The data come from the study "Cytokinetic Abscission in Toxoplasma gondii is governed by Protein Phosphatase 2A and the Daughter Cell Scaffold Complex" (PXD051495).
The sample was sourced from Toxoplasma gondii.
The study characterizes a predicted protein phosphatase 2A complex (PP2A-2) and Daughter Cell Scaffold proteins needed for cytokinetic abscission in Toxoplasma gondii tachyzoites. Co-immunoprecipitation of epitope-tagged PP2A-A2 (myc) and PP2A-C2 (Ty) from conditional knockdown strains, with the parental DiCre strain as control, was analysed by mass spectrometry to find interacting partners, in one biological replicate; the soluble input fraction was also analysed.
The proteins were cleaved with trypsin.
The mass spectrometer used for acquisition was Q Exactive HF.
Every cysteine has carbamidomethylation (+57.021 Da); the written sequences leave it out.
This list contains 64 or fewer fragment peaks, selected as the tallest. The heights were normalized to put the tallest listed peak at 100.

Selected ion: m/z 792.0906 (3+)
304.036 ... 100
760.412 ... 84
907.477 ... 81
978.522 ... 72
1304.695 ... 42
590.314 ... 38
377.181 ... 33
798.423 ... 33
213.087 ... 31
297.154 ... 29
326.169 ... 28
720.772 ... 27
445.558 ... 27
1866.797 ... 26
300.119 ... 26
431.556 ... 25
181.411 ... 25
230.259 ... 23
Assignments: 590.31 is y6; 760.41 is y8 +GL; 907.48 is y9 +F; 978.52 is y10 +A; 798.42 is b8; 297.15 is b3-H2O; 213.09 is internal PD; 300.12 is internal SPD; 326.17 is internal PDL
Proposed peptide: VNTVDLGVSVSPDLAFGLTADGVK, low, 60%